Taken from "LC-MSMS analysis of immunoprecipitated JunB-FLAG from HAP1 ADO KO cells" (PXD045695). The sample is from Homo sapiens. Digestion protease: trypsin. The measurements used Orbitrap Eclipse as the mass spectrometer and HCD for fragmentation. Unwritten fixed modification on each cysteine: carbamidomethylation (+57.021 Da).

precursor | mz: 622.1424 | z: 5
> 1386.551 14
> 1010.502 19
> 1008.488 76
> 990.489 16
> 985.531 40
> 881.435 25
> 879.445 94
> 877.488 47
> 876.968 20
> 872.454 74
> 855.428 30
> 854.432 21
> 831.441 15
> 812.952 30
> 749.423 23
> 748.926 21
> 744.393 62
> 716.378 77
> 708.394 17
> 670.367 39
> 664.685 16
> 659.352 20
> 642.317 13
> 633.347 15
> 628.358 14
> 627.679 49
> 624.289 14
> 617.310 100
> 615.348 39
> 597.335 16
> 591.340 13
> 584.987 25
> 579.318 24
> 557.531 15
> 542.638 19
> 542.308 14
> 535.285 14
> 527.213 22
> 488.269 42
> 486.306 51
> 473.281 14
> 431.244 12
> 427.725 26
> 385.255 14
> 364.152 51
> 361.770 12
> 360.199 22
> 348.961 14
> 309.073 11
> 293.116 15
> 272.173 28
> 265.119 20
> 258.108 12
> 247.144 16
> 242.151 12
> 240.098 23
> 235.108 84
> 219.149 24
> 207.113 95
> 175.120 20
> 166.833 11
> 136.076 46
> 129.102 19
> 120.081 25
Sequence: VFATKMAKIHLQQQQQQLLQEETLPR [0.99]
Modifications: none
Chemical formula: C137H228N40O40S
Intensity explained: 41%
Bonds covered: 15 of 25
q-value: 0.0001
Species: Homo sapiens
Observed mass: 3105.676 Da
Stretches of unproven order: V1-F2, A3-K8, I9-Q13
Matched peaks:
120.081 → immonium F
175.120 → y(1)
219.149 → a(2)
247.144 → b(2)
272.173 → y(2)
385.255 → y(3)
427.725 → y(7)-H2O 2+
486.306 → y(4)
542.308 → b(14) 3+
542.638 → b(14) 3+ 13C
584.987 → b(15) 3+
597.335 → y(5)-H2O
615.348 → y(5)
627.679 → b(16) 3+
670.367 → b(17) 3+
744.393 → y(6)
748.926 → b(13) 2+
749.423 → b(13) 2+ 13C
812.952 → b(14) 2+
831.441 → b(21) 3+
854.432 → y(7)-H2O
855.428 → y(7)-NH3
872.454 → y(7)
876.968 → b(15) 2+
877.488 → b(8)
985.531 → y(8)